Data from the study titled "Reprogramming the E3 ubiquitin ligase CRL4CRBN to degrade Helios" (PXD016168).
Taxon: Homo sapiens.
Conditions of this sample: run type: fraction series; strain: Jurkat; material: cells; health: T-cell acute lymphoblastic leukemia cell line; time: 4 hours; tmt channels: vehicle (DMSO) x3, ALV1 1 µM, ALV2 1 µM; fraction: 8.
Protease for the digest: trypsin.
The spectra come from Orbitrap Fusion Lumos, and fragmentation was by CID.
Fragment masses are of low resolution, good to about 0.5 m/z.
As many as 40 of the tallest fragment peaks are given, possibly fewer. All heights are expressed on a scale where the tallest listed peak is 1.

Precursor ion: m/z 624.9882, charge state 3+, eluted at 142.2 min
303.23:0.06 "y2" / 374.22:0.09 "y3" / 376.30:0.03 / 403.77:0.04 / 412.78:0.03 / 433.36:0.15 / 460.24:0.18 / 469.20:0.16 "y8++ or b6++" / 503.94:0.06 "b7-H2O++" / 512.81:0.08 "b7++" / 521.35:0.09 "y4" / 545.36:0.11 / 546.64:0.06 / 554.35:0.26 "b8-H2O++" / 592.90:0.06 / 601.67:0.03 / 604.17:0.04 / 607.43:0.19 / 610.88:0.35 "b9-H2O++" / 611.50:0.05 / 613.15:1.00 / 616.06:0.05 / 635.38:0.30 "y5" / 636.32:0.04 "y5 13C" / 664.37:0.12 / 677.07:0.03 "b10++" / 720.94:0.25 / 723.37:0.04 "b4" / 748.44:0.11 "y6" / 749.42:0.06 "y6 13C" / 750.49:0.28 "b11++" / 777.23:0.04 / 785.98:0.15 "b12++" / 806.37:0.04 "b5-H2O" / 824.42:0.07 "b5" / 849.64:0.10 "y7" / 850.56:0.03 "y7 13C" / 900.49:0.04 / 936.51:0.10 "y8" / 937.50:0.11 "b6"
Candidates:
1) (tmt)-C(cam)FGETLSTLNFAQR [high, 99%]
Modified residues: a TMT 6/10/11-plex tag on the N-terminus and carbamidomethylation on C1
Monoisotopic mass: 1871.9403 Da
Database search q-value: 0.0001
Source protein: Kinesin-like protein KIF15 (KIF15, Q9NS87)
Position in protein: 346-359
Order not shown by the fragments: C1-E4, Q13-R14